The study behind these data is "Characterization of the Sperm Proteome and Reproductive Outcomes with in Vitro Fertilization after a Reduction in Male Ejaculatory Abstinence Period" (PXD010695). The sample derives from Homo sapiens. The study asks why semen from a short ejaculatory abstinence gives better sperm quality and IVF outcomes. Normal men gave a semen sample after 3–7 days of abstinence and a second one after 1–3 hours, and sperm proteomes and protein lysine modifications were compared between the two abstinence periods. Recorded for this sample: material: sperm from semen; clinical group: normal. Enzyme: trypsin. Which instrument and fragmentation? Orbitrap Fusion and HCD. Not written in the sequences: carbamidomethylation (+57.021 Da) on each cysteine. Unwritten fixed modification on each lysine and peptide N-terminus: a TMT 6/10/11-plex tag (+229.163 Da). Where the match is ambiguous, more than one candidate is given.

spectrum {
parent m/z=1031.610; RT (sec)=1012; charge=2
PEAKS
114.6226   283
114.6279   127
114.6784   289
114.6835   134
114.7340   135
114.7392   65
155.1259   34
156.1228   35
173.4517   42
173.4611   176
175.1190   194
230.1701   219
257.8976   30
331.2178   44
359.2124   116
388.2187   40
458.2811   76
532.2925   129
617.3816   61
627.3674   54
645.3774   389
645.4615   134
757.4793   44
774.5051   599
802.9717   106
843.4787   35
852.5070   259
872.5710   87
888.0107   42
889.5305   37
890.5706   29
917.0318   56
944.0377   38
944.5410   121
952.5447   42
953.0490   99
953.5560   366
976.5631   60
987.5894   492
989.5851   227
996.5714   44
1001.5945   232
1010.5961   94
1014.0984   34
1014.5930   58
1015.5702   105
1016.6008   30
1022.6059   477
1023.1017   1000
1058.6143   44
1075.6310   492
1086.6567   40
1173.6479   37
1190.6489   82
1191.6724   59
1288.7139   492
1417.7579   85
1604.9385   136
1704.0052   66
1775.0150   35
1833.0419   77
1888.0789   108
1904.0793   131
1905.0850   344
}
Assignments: {"y1": 175.1190, "y3": 645.4615, "y4": 774.5051, "y5": 889.5305, "y6": 976.5631, "y7": 1075.6310, "y8": 1190.6489, "y10": 1604.9385, "y10++": 802.9717, "y11": 1704.0052, "y11++": 852.5070, "b1": 359.2124, "b2": 458.2811, "b5": 987.5894, "b6": 1086.6567, "b8": 1288.7139, "b9": 1417.7579, "b10": 1775.0150, "b10++": 888.0107, "y4-NH3": 757.4793, "y7-NH3": 1058.6143, "a1": 331.2178, "precursor-H2O++": 1022.6059, "precursor-NH3++": 1023.1017, "tag ion": 230.1701}
Best match: EVGKDVSDEKLR 0.99
Molecular formula: C81[13C]12H159N20[15N]3O28
Explained intensity: 55%
Bonds covered: 10 of 11
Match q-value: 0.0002
Protein: Citrate synthase, mitochondrial (CS, O75390)
Organism: Homo sapiens
Neutral mass: 2061.205 Da
Stretches of unproven order: G3-K4